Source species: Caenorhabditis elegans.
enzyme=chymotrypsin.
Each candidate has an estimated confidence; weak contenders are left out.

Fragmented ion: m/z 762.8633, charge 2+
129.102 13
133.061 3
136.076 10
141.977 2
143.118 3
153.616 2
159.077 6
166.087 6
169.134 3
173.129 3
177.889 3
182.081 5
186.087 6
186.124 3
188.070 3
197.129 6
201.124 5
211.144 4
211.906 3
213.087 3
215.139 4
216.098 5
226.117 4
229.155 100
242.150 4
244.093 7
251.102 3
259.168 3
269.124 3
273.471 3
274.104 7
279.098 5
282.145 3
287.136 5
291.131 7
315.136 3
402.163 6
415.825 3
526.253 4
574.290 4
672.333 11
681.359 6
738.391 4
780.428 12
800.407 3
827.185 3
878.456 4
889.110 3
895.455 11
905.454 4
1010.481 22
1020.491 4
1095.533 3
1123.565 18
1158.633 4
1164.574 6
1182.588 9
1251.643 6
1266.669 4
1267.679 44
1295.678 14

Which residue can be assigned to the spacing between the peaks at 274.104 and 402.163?
The distance between the peaks is 128.059, which fits the residue mass of glutamine (Q), 128.059.

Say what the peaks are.
Y immonium at 136.08; b2 at 159.08; y1 at 182.08; b3 at 274.10; b4 at 402.16; b12²⁺ at 672.33; y5 at 681.36; y6 at 780.43; y7 at 895.46; y8 at 1010.48; y9 at 1123.57

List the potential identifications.
TGDQLDDVTRELY, 99%

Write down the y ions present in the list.
y1, y5, y6, y7, y8 and y9.